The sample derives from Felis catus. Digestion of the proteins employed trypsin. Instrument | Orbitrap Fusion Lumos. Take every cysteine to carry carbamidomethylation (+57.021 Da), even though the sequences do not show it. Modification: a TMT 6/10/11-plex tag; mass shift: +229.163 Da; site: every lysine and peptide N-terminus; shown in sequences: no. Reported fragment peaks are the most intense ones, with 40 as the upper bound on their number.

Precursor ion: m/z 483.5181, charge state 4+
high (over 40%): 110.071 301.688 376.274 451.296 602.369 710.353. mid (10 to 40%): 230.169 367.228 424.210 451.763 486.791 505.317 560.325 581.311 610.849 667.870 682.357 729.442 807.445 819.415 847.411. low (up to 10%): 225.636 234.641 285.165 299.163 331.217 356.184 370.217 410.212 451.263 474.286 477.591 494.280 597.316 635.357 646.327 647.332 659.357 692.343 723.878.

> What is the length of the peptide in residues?
Peptide length = 14 residues.

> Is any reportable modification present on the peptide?
No modifications to list.

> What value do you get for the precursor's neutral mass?
In daltons, 1930.043, from (m/z − 1.00728) × 4.

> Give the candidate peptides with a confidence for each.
{"HTENTFSRPGAGAK": "99%"}

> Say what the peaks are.
110.071	Imm-H
225.636	b2-18^2+
230.169	intact tag
234.641	b2^2+
299.163	b3^2+
356.184	b4^2+
367.228	b1
376.274	y1
486.791	y8^2+
560.325	y9^2+
597.316	b3
610.849	y10^2+
659.357	y11-17^2+
667.870	y11^2+
723.878	y12-17^2+
729.442	y6

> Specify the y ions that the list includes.
y1, y6, y8, y9, y10 and y11.

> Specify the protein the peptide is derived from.
Caldesmon 1 (CALD1, A0ABI7WYJ1), residues 501 to 514.

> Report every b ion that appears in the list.
b1, b2, b3 and b4.

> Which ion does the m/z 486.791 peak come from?
For m/z 486.791, the assignment is y8^2+: the last 8 residues (SRPGAGAK), charge 2+.